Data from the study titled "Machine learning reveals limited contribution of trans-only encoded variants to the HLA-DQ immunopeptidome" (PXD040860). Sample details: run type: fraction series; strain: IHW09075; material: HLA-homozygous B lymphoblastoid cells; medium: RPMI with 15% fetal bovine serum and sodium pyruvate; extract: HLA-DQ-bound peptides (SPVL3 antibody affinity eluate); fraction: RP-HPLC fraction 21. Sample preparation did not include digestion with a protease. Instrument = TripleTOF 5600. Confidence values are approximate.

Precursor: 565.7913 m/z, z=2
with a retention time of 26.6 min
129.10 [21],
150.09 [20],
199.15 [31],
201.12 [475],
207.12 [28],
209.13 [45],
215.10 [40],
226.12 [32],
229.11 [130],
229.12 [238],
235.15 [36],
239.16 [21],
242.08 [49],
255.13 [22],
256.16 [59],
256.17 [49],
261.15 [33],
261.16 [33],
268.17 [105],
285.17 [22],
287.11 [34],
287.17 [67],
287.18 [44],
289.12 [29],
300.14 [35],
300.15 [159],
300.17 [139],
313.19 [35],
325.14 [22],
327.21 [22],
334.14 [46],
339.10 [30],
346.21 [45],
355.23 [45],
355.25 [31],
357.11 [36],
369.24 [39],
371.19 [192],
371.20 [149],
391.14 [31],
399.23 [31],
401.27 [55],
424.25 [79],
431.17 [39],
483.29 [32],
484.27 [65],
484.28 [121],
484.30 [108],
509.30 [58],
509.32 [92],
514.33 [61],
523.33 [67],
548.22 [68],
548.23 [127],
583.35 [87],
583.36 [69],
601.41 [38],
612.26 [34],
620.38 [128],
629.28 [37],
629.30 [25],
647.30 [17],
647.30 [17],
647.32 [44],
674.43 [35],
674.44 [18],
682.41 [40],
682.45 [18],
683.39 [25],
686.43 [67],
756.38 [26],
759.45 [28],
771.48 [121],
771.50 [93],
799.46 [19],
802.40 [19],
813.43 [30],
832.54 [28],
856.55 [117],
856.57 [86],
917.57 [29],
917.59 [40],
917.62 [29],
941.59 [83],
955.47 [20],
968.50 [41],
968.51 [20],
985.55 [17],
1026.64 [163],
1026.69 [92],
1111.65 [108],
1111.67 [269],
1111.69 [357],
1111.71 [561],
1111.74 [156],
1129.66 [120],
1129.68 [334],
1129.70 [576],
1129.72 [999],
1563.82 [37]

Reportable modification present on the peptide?
No modifications to list.

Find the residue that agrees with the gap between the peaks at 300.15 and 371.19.
Subtraction gives 71.04, which matches the residue mass of alanine (A) (71.04).

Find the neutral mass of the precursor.
The neutral mass is 1129.568 Da, from (m/z − 1.00728) × 2.

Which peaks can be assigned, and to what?
a2 = 201.12, b2 = 229.12, b3 = 300.15, y4 = 334.14, b4 = 371.19, b5 = 484.28, y6 = 548.23, b6 = 583.35, y7-H2O = 629.30, y7 = 647.30, b7 = 682.41, b10 = 968.50

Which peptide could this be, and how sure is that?
- DIAALVVDNGSG (near certain, 99%)

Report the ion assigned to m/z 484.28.
m/z 484.28 is assigned as b5, that is, the first 5 residues (DIAAL), charge 1+.

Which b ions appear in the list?
b2, b3, b4, b5, b6, b7 and b10.